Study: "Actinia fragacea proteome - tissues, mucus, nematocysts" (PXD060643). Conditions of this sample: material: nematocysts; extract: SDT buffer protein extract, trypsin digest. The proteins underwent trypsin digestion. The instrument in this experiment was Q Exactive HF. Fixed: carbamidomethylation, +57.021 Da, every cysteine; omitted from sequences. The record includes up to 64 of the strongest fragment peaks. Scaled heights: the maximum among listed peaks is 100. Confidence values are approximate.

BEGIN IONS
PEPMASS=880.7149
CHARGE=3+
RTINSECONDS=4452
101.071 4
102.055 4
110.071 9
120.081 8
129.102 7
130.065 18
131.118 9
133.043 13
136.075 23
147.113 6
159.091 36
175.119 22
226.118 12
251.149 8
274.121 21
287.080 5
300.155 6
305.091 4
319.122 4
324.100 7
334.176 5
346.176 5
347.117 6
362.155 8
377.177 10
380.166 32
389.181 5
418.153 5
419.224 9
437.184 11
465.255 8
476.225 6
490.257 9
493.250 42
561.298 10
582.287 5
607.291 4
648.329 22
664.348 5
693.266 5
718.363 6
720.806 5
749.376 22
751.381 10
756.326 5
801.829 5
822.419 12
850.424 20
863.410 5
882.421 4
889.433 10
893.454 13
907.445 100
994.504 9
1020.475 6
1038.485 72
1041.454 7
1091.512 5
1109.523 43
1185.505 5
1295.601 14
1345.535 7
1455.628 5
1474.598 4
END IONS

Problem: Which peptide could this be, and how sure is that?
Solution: NQHIPQYCGSCWAMGTTSALSDR
Assignment confidence: 99%

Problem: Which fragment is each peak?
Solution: 101.071 imm. Q, 110.071 imm. H, 133.043 imm. C(cam), 136.075 imm. Y, 159.091 imm. W, 175.119 y1+, 226.118 internal PQ, 251.149 internal HI, 287.080 internal CGS-H2O, 305.091 internal CGS, 319.122 internal CW-CO, 324.100 internal YC, 347.117 internal CW, 362.155 b3-H2O+, 377.177 y3+, 380.166 b3+, 389.181 internal PQY, 418.153 internal CWA, 465.255 a4+, 476.225 b4-NH3+, 490.257 y4+, 493.250 b4+, 561.298 y5+, 648.329 y6+, 693.266 internal PQYCGS, 718.363 b6+, 749.376 y7+, 801.829 b13++, 850.424 y8+, 863.410 b7-H2O+, 889.433 y9-H2O+, 907.445 y9+, 1020.475 y10-H2O+, 1038.485 y10+, 1041.454 b8+, 1091.512 y11-H2O+, 1109.523 y11+, 1185.505 b10+, 1295.601 y12+, 1345.535 b11+, 1455.628 y13+

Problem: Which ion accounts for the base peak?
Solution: m/z 907.445 is identified as y9+, representing the last 9 residues (GTTSALSDR), charge 1+.

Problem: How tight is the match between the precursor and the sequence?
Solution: Computed m/z 880.7178, giving -3.3 ppm error.